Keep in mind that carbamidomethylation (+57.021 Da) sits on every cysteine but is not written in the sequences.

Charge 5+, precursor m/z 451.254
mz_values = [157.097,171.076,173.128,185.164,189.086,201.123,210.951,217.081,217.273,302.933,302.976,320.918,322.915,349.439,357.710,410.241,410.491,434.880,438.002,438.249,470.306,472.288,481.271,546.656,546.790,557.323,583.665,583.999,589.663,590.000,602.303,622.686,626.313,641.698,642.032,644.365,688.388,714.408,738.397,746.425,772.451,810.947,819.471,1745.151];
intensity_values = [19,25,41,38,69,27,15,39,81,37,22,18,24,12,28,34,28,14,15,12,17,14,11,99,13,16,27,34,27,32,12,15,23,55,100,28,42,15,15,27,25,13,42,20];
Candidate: LSEGVEPWRGQLKKSPEALK (prob. 0.90)
Calculated monoisotopic mass: 2251.2325 Da
Bond coverage: 8 of 19
Residues the ladder does not order: L1-S2, P7-K13, P16-K20
Peak identities: 557.323: y5; 644.365: y6; 772.451: y7; 819.471: y14++; 546.656: y14+++; 589.663: y15+++; 622.686: y16+++; 641.698: y17+++; 201.123: b2; 810.947: y14-NH3++; 173.128: a2; 738.397: int(PWRGQL); 590.000: y15+++ 13C; 642.032: y17+++ 13C

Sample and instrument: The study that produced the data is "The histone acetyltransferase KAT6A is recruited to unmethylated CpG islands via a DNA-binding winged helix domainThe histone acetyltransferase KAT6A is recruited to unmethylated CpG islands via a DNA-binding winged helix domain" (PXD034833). Sample organism: Homo sapiens. Digestion of the proteins employed trypsin. Acquired on Q Exactive HF with HCD.